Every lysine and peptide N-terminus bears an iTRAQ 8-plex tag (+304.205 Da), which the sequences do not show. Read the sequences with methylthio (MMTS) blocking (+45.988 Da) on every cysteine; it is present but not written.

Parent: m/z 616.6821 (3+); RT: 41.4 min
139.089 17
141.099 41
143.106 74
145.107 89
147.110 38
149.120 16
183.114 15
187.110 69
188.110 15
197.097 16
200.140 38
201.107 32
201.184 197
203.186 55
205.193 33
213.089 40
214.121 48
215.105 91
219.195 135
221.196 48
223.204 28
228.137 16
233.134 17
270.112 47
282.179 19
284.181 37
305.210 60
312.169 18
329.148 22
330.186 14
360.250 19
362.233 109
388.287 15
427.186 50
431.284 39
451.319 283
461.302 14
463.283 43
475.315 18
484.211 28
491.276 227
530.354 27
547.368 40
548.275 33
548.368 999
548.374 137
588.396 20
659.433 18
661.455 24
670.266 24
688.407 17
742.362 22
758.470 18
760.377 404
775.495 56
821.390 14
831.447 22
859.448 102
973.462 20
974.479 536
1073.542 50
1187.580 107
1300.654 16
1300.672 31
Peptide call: GEGPDVDVNLPK
Conf.: 99%
Calculated monoisotopic mass: 1847.0250 Da; Share of listed intensity explained: 50%; Cleavages seen: 9 of 11; From protein: Neuroblast differentiation-associated protein AHNAK (AHNAK, Q09666); Species: Homo sapiens; Neutral mass: 1847.024 Da; Order not shown by the fragments: G3-D5
Ion assignments:
* 974.479 = b(7)
* 760.377 = b(5)
* 451.319 = y(1)
* 491.276 = b(2)
* 548.374 = y(2)
* 362.233 = b(1)
* 1187.580 = b(9)
* 859.448 = b(6)
* 215.105 = int. DV
* 187.110 = int. DV-CO
* 305.210 = whole tag
* 775.495 = y(4)
* 1073.542 = b(8)
* 214.121 = int. VN
* 463.283 = a(2)
* 1300.672 = b(10)
* 661.455 = y(3)
* 329.148 = int. DVN
* 831.447 = a(6)
* 742.362 = b(5)-H2O
* 758.470 = y(4)-NH3

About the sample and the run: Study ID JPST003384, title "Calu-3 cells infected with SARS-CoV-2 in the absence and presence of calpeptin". The sample comes from Homo sapiens. Experimental condition: strain: Calu-3; material: cells. Enzyme used for proteolysis: trypsin. The experiment used TripleTOF 5600 as its mass spectrometer.